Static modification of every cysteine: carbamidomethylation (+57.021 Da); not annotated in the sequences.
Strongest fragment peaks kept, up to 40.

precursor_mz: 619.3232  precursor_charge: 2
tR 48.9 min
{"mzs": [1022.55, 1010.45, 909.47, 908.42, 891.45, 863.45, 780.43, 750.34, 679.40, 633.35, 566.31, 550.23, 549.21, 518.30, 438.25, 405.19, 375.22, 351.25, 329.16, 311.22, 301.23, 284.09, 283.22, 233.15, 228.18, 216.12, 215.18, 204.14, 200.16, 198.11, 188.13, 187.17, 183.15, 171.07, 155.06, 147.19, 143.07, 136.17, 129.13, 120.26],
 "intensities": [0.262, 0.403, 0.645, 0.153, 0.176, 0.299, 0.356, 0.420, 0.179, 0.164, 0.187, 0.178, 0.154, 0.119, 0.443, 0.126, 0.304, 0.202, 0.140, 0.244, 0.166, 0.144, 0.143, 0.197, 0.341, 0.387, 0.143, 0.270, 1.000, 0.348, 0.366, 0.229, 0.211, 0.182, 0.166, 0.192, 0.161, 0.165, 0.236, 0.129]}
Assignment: NTIETLQSFGK 99%
PTMs: none | Theoretical neutral mass: 1236.6350 Da | Intensity explained: 50% | Backbone bonds with an ion: 9 of 10 | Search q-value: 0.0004 | Protein: Presequence protease, mitochondrial (PITRM1, Q5JRX3) | Taxon: Homo sapiens | Precursor neutral mass: 1236.632 Da
Peak assignments: 129.13 (y1-H2O); 147.19 (y1); 187.17 (y2-NH3); 188.13 (a2); 198.11 (b2-H2O); 204.14 (y2); 216.12 (b2); 301.23 (a3); 311.22 (b3-H2O); 329.16 (b3); 351.25 (y3); 438.25 (y4); 549.21 (y5-NH3); 566.31 (y5); 679.40 (y6); 780.43 (y7); 891.45 (y8-H2O); 909.47 (y8); 1022.55 (y9)

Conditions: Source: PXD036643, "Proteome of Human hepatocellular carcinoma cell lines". The sample was obtained from Homo sapiens. The peptides come from proteins digested with trypsin. Mass spectrometer: Q Exactive HF. Fragmentation method: HCD. Low-resolution MS/MS; allow 0.5 m/z on fragment masses.